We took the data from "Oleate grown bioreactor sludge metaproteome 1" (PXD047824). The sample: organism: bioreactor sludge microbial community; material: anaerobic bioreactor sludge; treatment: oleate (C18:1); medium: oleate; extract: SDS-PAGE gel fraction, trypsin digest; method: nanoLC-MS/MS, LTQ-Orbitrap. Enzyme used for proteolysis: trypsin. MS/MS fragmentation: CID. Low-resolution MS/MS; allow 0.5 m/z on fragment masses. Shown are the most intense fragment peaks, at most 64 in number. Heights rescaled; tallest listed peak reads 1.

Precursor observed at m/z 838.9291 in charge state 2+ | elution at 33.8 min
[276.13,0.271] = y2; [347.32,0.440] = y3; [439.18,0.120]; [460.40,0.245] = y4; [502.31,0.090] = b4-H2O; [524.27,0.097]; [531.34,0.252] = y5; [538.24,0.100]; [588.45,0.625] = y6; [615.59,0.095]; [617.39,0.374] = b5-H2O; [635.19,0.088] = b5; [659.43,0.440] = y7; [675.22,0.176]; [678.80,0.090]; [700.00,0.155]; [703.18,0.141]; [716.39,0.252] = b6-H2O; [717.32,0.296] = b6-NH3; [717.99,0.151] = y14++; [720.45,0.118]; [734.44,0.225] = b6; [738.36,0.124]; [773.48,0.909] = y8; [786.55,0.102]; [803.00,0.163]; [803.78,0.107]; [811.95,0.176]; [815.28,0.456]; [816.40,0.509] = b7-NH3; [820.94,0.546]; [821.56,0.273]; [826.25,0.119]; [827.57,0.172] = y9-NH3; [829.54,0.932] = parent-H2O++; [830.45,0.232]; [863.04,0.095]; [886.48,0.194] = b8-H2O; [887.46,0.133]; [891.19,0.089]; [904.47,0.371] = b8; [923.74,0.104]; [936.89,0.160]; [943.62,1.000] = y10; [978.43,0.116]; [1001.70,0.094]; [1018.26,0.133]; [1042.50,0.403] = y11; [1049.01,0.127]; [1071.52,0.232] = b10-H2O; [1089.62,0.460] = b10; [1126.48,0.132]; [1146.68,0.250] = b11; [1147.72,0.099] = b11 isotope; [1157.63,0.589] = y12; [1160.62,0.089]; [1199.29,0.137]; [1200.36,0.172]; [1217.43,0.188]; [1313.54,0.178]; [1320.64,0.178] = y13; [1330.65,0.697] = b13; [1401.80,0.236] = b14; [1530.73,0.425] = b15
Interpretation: ELNYDVVANAGALAEK
Conf.: very high, 99%
PTMs: none
Monoisotopic mass: 1675.8417 Da
Precursor error: +1.2 ppm
Matched intensity: 68%
Neutral mass: 1675.844 Da
Order not fixed by the main ion series: E1-L2, V7-A8